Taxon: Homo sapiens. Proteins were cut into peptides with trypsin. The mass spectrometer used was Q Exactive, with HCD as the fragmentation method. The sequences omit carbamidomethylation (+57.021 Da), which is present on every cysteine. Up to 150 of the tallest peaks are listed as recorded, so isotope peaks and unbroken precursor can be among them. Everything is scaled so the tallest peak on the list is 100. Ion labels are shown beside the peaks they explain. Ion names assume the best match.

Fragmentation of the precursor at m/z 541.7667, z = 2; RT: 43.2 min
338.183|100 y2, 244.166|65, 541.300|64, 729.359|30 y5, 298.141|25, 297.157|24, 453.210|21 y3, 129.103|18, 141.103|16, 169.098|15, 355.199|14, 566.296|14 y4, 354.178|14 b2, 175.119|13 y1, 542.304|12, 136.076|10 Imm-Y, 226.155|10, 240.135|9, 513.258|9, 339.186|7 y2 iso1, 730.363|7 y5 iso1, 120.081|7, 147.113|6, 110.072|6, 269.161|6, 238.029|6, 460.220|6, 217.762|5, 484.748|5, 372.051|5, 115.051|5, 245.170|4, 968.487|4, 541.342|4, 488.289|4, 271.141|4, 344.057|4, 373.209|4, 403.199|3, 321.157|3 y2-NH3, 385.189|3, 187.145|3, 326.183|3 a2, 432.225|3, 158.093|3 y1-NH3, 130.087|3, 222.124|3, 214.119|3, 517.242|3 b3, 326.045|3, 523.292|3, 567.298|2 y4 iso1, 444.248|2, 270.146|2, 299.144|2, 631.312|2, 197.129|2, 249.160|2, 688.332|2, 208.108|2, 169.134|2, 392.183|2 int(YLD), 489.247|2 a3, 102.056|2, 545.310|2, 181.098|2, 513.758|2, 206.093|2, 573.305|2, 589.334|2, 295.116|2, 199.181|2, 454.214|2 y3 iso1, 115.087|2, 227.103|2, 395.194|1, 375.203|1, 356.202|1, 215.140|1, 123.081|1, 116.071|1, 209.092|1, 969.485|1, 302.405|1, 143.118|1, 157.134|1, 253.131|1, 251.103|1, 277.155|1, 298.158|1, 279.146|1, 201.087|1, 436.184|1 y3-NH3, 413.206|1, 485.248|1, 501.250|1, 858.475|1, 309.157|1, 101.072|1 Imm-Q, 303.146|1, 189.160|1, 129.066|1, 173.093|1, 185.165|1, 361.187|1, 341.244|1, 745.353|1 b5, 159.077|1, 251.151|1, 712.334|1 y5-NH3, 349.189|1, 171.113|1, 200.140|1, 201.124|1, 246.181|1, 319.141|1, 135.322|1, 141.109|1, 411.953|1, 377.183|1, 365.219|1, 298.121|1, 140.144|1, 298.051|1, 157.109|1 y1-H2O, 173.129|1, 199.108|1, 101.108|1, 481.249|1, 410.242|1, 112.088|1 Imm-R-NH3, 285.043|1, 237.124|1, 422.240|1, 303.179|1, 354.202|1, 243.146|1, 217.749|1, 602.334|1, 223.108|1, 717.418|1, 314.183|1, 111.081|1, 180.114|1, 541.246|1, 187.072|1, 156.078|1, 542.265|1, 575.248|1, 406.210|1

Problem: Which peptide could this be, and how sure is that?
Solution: [Gln->pyro-Glu]-QK[GG]YLDYR
Confidence: 0.99
Close rivals: nothing close

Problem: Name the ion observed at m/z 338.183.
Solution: That's y2 at m/z 338.183, in other words the last 2 residues (YR), charge 1+.

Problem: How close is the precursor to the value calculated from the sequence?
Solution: Against the calculated m/z of 541.7669, the error is -0.4 ppm.

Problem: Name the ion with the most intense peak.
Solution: That's y2 at m/z 338.183, in other words the last 2 residues (YR), charge 1+.

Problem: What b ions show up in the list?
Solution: b2, b3 and b5.